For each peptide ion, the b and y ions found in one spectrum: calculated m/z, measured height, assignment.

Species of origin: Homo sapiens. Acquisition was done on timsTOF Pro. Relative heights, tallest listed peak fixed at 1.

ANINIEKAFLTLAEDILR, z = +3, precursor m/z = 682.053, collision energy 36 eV
1190.678(0.45) <y10>; 1001.541(0.70) <b9>;
930.525(0.56) <y8>; 930.035(0.68) <y16^2>;
873.493(1.00) <y15^2>; 854.473(0.54) <b8>;
829.478(0.84) <y7>; 716.394(0.64) <y6>;
695.409(0.86) <y12^2>; 655.341(0.48) <b6>;
645.357(0.42) <y5>; 516.314(0.75) <y4>;
413.214(0.59) <b4>

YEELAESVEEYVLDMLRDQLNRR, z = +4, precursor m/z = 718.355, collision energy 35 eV
975.497(0.50) <y15^2>; 910.975(0.07) <y14^2>;
715.388(0.51) <y11^2>; 601.333(1.00) <y9^2>;
558.347(0.51) <y4>; 535.812(0.75) <y8^2>;
535.240(0.55) <b4>; 422.156(0.33) <b3>;
293.113(1.00) <b2>

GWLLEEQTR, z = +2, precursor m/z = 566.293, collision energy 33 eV
888.479(0.74) <y7>; 775.394(0.81) <y6>;
662.310(1.00) <y5>; 599.319(0.57) <b5>;
533.268(0.62) <y4>; 404.225(0.88) <y3>;
357.192(0.09) <b3>

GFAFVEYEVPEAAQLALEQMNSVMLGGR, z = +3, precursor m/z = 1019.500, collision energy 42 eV
1405.693(0.63) <y13>; 1221.571(0.62) <y11>;
1203.593(0.89) <y22^2>; 1092.529(0.90) <y10>;
1042.488(0.51) <b9>; 1008.006(0.46) <y19^2>;
964.470(0.69) <y9>; 943.420(0.55) <b8>;
833.430(0.93) <y8>; 814.377(0.50) <b7>;
759.892(1.00) <y14^2>; 719.387(0.34) <y7>;
651.314(0.59) <b6>; 632.355(0.73) <y6>;
546.768(0.76) <y10^2>; 533.286(0.90) <y5>;
423.203(0.39) <b4>; 289.162(0.33) <y3>

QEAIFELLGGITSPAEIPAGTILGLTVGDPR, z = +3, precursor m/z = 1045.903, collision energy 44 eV
1366.769(0.40) <y14>; 1359.715(0.43) <b13>;
1269.716(0.11) <y13>; 1171.636(0.34) <b11>;
1096.600(0.19) <y23^2>; 1058.552(0.59) <b10>;
1040.610(0.15) <y10>; 1001.530(0.27) <b9>;
983.036(0.32) <y20^2>; 944.509(0.50) <b8>;
927.526(0.48) <y9>; 831.425(0.29) <b7>;
814.442(0.46) <y8>; 757.420(0.25) <y7>;
740.430(0.45) <y15^2>; 718.341(0.32) <b6>;
683.888(1.00) <y14^2>; 644.336(0.36) <y6>;
589.298(0.30) <b5>; 543.289(0.40) <y5>;
444.220(0.17) <y4>; 442.230(0.48) <b4>;
387.199(0.41) <y3>; 329.146(0.45) <b3>;
272.172(0.51) <y2>

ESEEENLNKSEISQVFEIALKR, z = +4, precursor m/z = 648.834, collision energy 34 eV
1103.657(0.30) <y9>; 1073.475(0.22) <b9>;
975.599(0.56) <y8>; 876.530(0.45) <y7>;
824.475(0.32) <y14^2>; 760.428(0.67) <y13^2>;
729.462(0.95) <y6>; 718.253(0.70) <b6>;
600.419(0.67) <y5>; 595.848(1.00) <y10^2>;
580.757(0.60) <b10^2>; 488.303(0.08) <y8^2>;
487.335(0.80) <y4>; 438.769(0.91) <y7^2>;
416.298(0.58) <y3>; 346.124(0.50) <b3>

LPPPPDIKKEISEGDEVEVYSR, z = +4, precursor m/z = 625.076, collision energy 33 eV
998.497(0.48) <y17^2>; 987.507(0.39) <b18^2>;
922.986(1.00) <b17^2>; 881.436(0.45) <y7>;
873.451(0.81) <b16^2>; 858.508(0.65) <b8>;
752.394(0.43) <y6>; 653.325(0.61) <y5>;
524.283(0.61) <y4>; 425.214(0.37) <y3>

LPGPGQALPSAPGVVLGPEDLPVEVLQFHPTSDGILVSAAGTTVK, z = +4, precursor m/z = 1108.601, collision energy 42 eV
1511.858(0.38) <b17>; 1489.280(1.00) <y29^2>;
1341.753(0.45) <b15>; 1290.208(0.82) <y25^2>;
1233.666(0.65) <y24^2>; 989.541(0.87) <b11>;
831.472(0.31) <b9>; 758.914(0.08) <y16^2>;
734.420(0.85) <b8>; 734.404(0.97) <y8>;
647.372(0.43) <y7>; 621.336(0.59) <b7>;
576.335(0.60) <y6>